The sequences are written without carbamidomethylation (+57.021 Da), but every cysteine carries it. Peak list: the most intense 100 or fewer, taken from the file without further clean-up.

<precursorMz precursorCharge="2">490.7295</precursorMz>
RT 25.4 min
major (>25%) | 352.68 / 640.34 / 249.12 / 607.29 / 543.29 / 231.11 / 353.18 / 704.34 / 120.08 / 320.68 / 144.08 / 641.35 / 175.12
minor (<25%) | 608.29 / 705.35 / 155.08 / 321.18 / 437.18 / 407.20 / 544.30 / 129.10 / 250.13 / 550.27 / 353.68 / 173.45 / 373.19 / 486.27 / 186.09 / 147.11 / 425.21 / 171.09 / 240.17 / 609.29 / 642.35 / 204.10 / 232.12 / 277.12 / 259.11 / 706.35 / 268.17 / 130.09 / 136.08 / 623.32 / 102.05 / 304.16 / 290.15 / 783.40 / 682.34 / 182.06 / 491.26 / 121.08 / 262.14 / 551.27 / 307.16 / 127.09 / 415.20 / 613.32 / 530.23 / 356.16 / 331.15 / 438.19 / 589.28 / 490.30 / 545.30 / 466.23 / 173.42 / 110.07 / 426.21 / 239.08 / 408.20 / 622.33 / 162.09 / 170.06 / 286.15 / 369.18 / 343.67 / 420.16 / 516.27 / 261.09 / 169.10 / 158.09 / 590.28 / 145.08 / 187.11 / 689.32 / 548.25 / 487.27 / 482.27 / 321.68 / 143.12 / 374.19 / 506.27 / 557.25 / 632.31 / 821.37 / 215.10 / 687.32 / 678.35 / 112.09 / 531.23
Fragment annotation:
175.12,y1
290.15,y2
437.18,y3
550.27,y4
607.29,y5
704.34,y6
352.68,y6++
277.12,b2
158.09,y1-NH3
373.19,y3-CH4SO
486.27,y4-CH4SO
543.29,y5-CH4SO
589.28,y5-H2O
640.34,y6-CH4SO
687.32,y6-NH3
320.68,y6-CH4SO++
343.67,y6-H2O++
259.11,b2-H2O
356.16,b3-H2O
102.05,a1
249.12,a2
127.09,internal PG-CO
155.08,internal PG
268.17,internal PGI
415.20,internal PGIM[Oxidation]
530.23,internal PGIM[Oxidation]D
112.09,Imm-R-NH3
120.08,Imm-F
121.08,Imm-F isotope
250.13,a2 isotope
321.18,y6-CH4SO++ isotope
321.68,y6-CH4SO++ 2nd isotope
353.18,y6++ isotope
353.68,y6++ 2nd isotope
374.19,y3-CH4SO isotope
438.19,y3 isotope
487.27,y4-CH4SO isotope
531.23,internal PGIM[Oxidation]D isotope
544.30,y5-CH4SO isotope
545.30,y5-CH4SO 2nd isotope
551.27,y4 isotope
590.28,y5-H2O isotope
608.29,y5 isotope
641.35,y6-CH4SO isotope
642.35,y6-CH4SO 2nd isotope
705.35,y6 isotope
706.35,y6 2nd isotope
Matches: {"EFPGIM[Oxidation]DR": 0.99}
Modified residues: oxidation on M6; Calculated mass: 979.4433 Da; Share of listed intensity explained: 74%; Bond coverage: 6 of 7; Taxon: Fusobacterium nucleatum

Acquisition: Sample species: Fusobacterium nucleatum subsp. nucleatum ATCC 23726. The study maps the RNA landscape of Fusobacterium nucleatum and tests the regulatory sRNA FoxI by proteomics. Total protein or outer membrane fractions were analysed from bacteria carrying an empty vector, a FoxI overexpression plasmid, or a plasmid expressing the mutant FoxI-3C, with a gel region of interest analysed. Sample conditions: strain: ATCC 23726. enzyme=trypsin. Data were collected with HCD fragmentation on Orbitrap Fusion.